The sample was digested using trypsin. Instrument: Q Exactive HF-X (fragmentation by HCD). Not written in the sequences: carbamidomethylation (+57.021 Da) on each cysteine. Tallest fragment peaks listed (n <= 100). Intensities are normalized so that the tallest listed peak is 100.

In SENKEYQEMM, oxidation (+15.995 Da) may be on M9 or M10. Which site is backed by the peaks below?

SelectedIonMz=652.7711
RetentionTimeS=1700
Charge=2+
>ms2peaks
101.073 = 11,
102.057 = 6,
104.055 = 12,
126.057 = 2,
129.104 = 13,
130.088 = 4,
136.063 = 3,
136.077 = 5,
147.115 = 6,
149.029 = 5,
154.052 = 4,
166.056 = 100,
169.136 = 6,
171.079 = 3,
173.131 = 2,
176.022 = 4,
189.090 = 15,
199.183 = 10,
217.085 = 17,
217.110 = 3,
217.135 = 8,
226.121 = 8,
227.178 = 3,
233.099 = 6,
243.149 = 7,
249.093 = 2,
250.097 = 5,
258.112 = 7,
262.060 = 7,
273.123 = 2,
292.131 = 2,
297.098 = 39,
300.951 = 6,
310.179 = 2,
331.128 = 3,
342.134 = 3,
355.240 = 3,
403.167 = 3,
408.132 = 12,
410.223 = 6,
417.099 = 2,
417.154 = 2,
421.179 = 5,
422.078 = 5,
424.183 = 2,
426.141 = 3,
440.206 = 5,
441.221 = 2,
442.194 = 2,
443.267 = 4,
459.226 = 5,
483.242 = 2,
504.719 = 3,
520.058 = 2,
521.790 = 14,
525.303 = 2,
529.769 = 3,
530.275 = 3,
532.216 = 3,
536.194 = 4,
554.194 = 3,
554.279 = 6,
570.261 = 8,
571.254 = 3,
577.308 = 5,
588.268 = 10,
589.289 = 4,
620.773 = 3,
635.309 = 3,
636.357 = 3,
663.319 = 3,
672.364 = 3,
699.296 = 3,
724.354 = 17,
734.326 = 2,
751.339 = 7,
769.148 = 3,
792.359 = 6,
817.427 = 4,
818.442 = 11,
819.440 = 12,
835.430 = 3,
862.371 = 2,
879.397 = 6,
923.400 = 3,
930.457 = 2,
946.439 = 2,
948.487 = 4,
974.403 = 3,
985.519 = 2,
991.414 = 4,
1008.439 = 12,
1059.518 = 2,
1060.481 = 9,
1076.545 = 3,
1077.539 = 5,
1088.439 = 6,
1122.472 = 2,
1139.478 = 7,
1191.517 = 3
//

Modification at M10 explains y1 at 166.056 and b9 at 1139.478; modification at M9 does not. The modification is placed on M10, which gives SENKEYQEMM(ox).

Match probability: 0.99
Matched peaks: 101.073 is immonium Q, 102.057 is immonium E, 104.055 is immonium M, 136.077 is immonium Y, 166.056 is y1, 189.090 is a2, 217.085 is b2, 233.099 is y2-CH4SO, 243.149 is internal NK, 258.112 is internal QE, 292.131 is internal YQ, 297.098 is y2, 331.128 is b3, 403.167 is internal EYQ-H2O, 408.132 is y3-H2O, 421.179 is internal EYQ, 426.141 is y3, 440.206 is b7++, 441.221 is b4-H2O, 442.194 is b4-NH3, 459.226 is b4, 504.719 is b8++, 536.194 is y4-H2O, 554.194 is y4, 570.261 is b5-H2O, 571.254 is b5-NH3, 588.268 is b5, 751.339 is b6, 862.371 is b7-NH3, 879.397 is b7, 974.403 is y7, 991.414 is b8-NH3, 1008.439 is b8, 1088.439 is y8, 1122.472 is b9-NH3, 1139.478 is b9